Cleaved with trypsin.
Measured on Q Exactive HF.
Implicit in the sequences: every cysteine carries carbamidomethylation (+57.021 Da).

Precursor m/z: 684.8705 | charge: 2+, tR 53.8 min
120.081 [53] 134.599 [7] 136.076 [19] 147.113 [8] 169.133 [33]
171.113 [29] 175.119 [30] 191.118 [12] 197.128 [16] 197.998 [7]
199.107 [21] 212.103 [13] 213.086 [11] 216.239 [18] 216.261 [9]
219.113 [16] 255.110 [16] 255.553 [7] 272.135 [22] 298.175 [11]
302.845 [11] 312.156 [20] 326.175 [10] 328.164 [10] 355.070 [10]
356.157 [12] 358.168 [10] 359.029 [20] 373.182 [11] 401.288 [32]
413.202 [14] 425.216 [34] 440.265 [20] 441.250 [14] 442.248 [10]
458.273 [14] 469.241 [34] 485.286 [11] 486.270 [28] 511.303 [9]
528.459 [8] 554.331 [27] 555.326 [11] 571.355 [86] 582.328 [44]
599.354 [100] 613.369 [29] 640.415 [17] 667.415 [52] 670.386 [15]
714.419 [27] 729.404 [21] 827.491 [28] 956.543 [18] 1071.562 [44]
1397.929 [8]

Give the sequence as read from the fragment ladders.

With m/z 684.8705 and charge 2+, the precursor has a neutral mass of 1367.726 Da.

y series read C-terminus first; origin at water plus a proton (19.018):
y1 175.119: +156.101 = R
y3 401.288: +226.169 = a gap consistent with L/I + L/I
y5 613.369: +212.081 = a mass that would fit D + P
y6 714.419: +101.050 = T
y7 827.491: +113.072 = L/I
y8 956.543: +129.052 = E
y9 1071.562: +115.019 = D
Intact peptide (MH+) less the final y ion: 297.17 = residues left unassigned

The b series goes from the N-terminus, and its starting value is a proton (1.007):
b2 199.107: +198.100 = a mass that would fit P + T
b3 298.175: +99.068 = V
b4 413.202: +115.027 = D

These singly charged ions give only part of the sequence: [gap 198.100]VDELT[gap 212.081][gap 226.169]R. I and L are not distinguished.

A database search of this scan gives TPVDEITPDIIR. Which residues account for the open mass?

198.100 = TP (calculated 198.100)
212.081 = PD (calculated 212.080)
226.169 = II (calculated 226.168)
Its calculated mass is 1367.730 Da, and the precursor gives 1367.726.

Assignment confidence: very strong
Fragment matches:
m/z 171.113: a2+
m/z 175.119: y1+
m/z 199.107: b2+
m/z 298.175: b3+
m/z 312.156: int(PVD)
m/z 401.288: y3+
m/z 413.202: b4+
m/z 613.369: y5+
m/z 714.419: y6+
m/z 827.491: y7+
m/z 956.543: y8+
m/z 1071.562: y9+